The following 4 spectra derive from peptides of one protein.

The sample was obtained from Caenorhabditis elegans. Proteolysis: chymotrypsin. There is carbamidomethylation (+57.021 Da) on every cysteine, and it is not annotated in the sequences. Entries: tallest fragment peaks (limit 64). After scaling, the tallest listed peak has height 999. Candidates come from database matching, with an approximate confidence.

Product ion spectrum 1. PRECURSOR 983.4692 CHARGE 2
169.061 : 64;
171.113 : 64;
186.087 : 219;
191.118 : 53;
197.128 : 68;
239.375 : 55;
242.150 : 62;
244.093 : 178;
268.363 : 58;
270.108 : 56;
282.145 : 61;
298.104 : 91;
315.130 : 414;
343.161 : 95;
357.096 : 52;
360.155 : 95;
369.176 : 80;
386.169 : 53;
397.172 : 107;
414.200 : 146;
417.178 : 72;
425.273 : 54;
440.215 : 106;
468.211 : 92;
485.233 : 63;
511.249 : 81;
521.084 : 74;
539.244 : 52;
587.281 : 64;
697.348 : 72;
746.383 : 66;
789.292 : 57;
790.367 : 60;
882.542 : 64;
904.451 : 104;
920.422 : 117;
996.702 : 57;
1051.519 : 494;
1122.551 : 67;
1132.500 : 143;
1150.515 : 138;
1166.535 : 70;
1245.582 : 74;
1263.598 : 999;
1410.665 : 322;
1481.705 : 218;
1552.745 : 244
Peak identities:
746.383,y(7)
904.451,y(9) +GT
1051.519,y(10) +F
1166.535,y(11) +D
1263.598,y(12) +P
1410.665,y(13) +F
1481.705,y(14) +A
1552.745,y(15) +A
186.087,b(2) +AN
315.130,b(3) +E
414.200,b(4) +V
485.233,b(5) +A
1245.582,y(12)-H2O
169.061,b(2)-NH3
298.104,b(3)-NH3
397.172,b(4)-NH3
468.211,b(5)-NH3
539.244,b(6)-NH3
171.113,internal VA
242.150,internal VAA
244.093,internal NE
343.161,internal NEV
360.155,internal FPD
417.178,internal PDFG
Possible identities:
- ANEVAAFPDFGTTGRGQDL: 0.98

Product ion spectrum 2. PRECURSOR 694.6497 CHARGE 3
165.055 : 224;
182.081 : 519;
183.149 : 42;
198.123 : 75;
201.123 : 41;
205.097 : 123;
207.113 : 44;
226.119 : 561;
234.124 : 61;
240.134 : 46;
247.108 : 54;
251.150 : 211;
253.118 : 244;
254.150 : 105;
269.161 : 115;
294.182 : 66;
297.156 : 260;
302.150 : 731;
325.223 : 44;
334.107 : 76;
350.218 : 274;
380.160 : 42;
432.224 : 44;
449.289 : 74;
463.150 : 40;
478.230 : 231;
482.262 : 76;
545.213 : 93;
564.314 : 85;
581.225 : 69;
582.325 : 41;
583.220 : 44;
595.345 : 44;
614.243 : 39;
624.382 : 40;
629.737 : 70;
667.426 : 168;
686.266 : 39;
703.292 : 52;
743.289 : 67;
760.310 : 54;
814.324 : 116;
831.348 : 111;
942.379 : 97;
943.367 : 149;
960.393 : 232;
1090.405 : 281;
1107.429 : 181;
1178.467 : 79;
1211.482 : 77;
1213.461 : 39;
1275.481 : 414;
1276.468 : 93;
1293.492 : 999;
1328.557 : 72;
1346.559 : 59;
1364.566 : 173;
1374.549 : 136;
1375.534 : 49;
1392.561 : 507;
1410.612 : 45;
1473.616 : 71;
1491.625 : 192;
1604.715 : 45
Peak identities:
182.081,y(1) +Y
253.118,y(2) +A
478.230,y(5) +PGA
703.292,b(7)
760.310,b(8) +G
831.348,b(9) +A
960.393,b(10) +E
1107.429,b(11) +M(ox)
1178.467,b(12) +A
1293.492,b(13) +D
1392.561,b(14) +V
1491.625,b(15) +V
1604.715,b(16) +L
614.243,b(6)-H2O
686.266,b(7)-NH3
743.289,b(8)-NH3
814.324,b(9)-NH3
942.379,b(10)-H2O
943.367,b(10)-NH3
1090.405,b(11)-NH3
545.213,b(11)-H2O++
581.225,b(12)-NH3++
1275.481,b(13)-H2O
1276.468,b(13)-NH3
1328.557,b(14)-CH4SO
1374.549,b(14)-H2O
1375.534,b(14)-NH3
1473.616,b(15)-H2O
1364.566,a(14)
226.119,internal PGA
297.156,internal PGAA
334.107,internal M(ox)AD
463.150,internal EM(ox)AD
Possible identities:
- QGHHGDAGAEM(ox)ADVVLPGAAY: 0.99

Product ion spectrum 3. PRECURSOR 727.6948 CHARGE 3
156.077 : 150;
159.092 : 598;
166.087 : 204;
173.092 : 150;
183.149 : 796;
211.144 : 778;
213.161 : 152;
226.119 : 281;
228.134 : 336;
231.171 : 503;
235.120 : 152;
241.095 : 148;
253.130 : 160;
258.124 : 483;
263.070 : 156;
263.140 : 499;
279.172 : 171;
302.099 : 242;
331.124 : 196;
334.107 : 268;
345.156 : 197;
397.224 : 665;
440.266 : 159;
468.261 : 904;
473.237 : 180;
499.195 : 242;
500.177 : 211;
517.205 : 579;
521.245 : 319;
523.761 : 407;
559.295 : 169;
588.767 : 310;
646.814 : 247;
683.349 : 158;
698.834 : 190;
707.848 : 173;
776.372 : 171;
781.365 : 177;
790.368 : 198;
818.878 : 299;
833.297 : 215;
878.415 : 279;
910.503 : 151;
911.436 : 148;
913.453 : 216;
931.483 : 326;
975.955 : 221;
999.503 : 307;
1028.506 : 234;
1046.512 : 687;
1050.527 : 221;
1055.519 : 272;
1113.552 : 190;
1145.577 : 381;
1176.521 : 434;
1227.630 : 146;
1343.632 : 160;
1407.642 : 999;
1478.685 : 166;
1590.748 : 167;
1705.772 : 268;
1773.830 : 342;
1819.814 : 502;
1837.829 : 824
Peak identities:
231.171,y(2) +VL
931.483,b(8)
1046.512,b(9) +D
523.761,b(9)++
1145.577,b(10) +V
646.814,b(11)++ +M(ox)
1407.642,b(12) +D
1478.685,b(13) +A
790.368,b(14)++ +T
818.878,b(15)++ +G
1837.829,b(17) +SN
975.955,b(18)++ +I
213.161,y(2)-H2O
1028.506,b(9)-H2O
781.365,b(14)-H2O++
1705.772,b(16)-H2O
1773.830,b(17)-CH4SO
1819.814,b(17)-H2O
334.107,internal M(ox)DA
Possible identities:
- ETRKTESVDVM(ox)DATGSNIVL: 0.99

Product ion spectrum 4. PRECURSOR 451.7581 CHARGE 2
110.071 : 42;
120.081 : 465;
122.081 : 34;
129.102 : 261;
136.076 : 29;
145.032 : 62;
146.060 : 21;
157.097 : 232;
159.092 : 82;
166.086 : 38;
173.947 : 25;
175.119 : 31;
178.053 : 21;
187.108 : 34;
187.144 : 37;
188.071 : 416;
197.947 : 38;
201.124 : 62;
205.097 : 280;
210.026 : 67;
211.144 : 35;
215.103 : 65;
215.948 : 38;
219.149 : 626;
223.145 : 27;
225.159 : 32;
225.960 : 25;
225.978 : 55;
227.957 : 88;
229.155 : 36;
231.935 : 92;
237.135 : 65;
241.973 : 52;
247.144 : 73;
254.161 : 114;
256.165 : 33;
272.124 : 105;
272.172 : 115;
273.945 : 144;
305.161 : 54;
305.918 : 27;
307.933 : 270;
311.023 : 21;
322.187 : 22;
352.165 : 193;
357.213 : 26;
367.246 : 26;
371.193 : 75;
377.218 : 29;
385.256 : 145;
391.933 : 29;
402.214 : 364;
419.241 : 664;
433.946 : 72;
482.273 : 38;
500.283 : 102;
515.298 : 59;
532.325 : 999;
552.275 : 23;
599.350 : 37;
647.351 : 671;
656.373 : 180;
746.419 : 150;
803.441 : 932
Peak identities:
166.086,y(1) +F
322.187,y(2) +R
419.241,y(3) +P
532.325,y(4) +I
647.351,y(5) +D
746.419,y(6) +V
803.441,y(7) +G
157.097,b(2) +VG
256.165,b(3) +V
371.193,b(4) +D
305.161,y(2)-NH3
402.214,y(3)-NH3
515.298,y(4)-NH3
129.102,a(2)
187.108,internal VD-CO
211.144,internal IP
215.103,internal VD
254.161,internal PR
272.124,internal GVD
367.246,internal IPR
482.273,internal DIPR
120.081,imm F
Possible identities:
- VGVDIPRF: 0.99

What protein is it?
NADH-ubiquinone oxidoreductase 75 kDa subunit, mitochondrial (nuo-5, Q9N4Y8).

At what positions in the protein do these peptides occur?
VGVDIPRF (56-63), ANEVAAFPDFGTTGRGQDL (189-207), ETRKTESVDVMDATGSNIVL (247-266), QGHHGDAGAEMADVVLPGAAY (569-589).

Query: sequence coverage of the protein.
Together they cover 68 out of 729 residues (9%).